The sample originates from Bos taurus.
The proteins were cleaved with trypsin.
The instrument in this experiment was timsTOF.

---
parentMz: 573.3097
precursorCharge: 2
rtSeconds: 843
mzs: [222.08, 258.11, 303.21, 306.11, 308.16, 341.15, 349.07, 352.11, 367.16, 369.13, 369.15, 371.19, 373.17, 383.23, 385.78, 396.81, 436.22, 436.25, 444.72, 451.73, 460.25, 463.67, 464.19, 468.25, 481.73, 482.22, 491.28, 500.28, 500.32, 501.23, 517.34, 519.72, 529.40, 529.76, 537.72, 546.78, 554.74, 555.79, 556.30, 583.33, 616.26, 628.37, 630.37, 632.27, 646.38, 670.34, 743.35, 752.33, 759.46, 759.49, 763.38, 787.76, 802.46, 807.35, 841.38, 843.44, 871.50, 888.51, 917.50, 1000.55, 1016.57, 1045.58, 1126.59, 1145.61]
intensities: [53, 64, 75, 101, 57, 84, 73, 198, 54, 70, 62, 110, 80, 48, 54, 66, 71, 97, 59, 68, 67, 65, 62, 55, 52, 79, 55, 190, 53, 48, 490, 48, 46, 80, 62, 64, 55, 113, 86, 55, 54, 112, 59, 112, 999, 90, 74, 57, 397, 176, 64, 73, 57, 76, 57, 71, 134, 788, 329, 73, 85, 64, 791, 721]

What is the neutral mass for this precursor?
1144.605 Da, calculated as (m/z − 1.00728) × 2.

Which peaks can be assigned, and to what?
b2 = 258.11, y2 = 303.21, b3-H2O = 369.13, int. QEL = 371.19, y7-NH3++ = 436.25, b4-H2O = 482.22, y8-NH3++ = 500.28, y4-NH3 = 500.32, y4 = 517.34, y5-H2O = 628.37, y5 = 646.38, y6 = 759.46, y7-NH3 = 871.50, y7 = 888.51, y8 = 1016.57, p = 1145.61

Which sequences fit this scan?
EQELETLKR, confident

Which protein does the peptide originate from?
DNA topoisomerase 2 (TOP2A, F1MDU7), residues 1152 to 1160.

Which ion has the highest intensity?
m/z 646.38 is y5: the last 5 residues (ETLKR), charge 1+.

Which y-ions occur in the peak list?
y2, y4, y5, y6, y7 and y8.

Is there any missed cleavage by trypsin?
Yes: after K8 (1 in all).